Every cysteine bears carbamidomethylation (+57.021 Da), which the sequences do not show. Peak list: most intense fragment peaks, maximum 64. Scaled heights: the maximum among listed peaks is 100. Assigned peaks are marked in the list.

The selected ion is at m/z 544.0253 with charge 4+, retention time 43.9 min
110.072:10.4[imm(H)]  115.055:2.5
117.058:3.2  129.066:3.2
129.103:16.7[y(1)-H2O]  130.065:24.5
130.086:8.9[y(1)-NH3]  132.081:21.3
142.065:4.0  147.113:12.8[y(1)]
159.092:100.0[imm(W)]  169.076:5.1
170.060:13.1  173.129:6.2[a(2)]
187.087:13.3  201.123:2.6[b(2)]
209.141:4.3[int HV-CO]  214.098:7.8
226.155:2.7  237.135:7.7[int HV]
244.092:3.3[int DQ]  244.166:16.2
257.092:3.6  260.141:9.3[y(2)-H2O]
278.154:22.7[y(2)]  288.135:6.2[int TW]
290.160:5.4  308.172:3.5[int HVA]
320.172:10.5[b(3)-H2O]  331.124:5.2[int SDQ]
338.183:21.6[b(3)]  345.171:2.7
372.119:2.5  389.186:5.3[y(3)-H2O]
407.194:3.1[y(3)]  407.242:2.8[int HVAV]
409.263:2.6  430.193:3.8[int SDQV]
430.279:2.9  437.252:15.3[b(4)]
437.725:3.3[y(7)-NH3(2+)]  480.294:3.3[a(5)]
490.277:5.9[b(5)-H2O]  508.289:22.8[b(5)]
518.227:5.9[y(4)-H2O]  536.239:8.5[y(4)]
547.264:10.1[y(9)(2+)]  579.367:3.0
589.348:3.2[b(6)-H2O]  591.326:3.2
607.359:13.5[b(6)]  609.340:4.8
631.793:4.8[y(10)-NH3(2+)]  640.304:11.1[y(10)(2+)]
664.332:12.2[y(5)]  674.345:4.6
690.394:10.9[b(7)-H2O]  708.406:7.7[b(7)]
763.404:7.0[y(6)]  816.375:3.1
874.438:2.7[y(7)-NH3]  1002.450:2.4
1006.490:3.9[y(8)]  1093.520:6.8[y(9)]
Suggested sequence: SLHVAVTWWSDQVKEEMK
Chance of being right: 99%
Molecular formula: C98H149N25O29S; Calculated monoisotopic mass: 2172.0674 Da; Mass error: +2.2 ppm; Matched intensity: 73%; Bond coverage: 15 of 17; Taxon: Homo sapiens; Measured neutral mass: 2172.072 Da

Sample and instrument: The biological material was derived from Homo sapiens. For these spectra the fragmentation method was HCD.